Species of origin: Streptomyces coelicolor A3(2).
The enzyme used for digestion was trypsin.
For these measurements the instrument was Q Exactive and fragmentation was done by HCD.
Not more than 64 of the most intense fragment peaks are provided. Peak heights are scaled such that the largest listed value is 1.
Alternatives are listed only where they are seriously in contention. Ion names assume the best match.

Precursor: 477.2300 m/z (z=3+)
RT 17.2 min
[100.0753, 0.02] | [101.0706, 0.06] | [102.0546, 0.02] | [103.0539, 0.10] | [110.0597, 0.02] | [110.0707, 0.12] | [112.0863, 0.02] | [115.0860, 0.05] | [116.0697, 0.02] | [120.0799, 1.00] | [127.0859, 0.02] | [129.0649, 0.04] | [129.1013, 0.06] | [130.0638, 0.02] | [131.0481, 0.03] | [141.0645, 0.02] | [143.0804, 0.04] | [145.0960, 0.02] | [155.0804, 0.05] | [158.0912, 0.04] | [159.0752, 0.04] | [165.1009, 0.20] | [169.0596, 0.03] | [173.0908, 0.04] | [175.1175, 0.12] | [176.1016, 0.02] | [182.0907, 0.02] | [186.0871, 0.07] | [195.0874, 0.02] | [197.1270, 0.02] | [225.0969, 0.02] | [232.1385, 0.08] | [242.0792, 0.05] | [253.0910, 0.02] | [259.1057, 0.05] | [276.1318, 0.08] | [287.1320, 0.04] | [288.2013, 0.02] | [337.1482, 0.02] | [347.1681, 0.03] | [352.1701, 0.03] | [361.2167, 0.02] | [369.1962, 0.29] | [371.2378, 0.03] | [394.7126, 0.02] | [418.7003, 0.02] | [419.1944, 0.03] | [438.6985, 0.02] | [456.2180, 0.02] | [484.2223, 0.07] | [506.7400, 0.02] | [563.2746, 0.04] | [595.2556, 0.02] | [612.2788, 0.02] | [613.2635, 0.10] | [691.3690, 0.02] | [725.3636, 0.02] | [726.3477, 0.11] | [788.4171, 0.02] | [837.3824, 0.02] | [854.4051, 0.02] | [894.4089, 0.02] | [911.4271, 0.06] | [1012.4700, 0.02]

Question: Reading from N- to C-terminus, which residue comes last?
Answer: Arginine, i.e. R.

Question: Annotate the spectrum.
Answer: imm F 120.0799, y3 369.1962, imm H 110.0707, y1 175.1175, y6 726.3477, y5 613.2635, b2 276.1318, y2 232.1385, y4 484.2223, internal-GQ 186.0871, y8 911.4271, imm Q 101.0706, b2-NH3 259.1057, internal-AA-CO 115.0860, internal-AT-H2O 155.0804, internal-AA 143.0804, internal-TGQ 287.1320, y1-NH3 158.0912, internal-TG 159.0752, internal-AT 173.0908, y7-NH3²⁺ 419.1944, y3-NH3 352.1701, b3 347.1681, internal-N(deam)H 253.0910, y9²⁺ 506.7400, internal-TG-H2O 141.0645, y5-H2O 595.2556, y9 1012.4700, internal-HG 195.0874, internal-AT-CO 145.0960, imm R-NH3 112.0863, internal-N(deam)H-CO 225.0969, y8²⁺ 456.2180, imm E 102.0546, y7-NH3 837.3824, y7-H2O²⁺ 418.7003, y7 854.4051

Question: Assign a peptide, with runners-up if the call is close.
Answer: FQAATGQLEN(deam)HGR
Match confidence: almost certain, 99%
Other candidates: n/a

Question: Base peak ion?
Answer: Peak m/z 120.0799 -> imm F: the immonium ion of phenylalanine.

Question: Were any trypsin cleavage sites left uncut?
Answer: None present.

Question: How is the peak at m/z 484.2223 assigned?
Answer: Ion y4 is the peak at m/z 484.2223: the last 4 residues (NHGR), charge 1+.

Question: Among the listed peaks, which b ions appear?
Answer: b2 and b3.